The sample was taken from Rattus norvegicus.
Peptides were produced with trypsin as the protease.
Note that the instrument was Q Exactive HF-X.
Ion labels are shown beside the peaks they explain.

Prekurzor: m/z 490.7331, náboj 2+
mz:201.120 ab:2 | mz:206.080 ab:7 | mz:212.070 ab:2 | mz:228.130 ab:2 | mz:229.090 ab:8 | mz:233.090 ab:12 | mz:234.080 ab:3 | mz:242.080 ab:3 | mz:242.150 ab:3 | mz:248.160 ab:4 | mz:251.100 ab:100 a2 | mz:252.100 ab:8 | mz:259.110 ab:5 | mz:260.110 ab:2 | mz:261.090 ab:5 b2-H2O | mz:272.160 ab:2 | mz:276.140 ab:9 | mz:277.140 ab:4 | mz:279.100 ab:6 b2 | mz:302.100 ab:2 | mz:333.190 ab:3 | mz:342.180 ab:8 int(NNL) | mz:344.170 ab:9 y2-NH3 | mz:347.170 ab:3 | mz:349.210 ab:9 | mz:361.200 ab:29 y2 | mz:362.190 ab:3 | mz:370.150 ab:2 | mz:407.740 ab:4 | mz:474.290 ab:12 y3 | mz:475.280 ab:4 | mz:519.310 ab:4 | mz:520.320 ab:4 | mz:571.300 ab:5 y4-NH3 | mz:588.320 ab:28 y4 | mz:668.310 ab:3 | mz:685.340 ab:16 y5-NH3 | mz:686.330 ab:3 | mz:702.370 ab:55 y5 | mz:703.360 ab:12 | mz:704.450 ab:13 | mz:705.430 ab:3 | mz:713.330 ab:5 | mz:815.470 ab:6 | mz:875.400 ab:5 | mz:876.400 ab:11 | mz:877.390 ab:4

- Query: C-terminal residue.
  Arginine, written R.

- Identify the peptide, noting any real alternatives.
  DYNNLWR
Confidence: 95%
Runners-up: none

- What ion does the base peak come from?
  m/z 251.100: a2, the first 2 residues (DY), charge 1+, minus CO.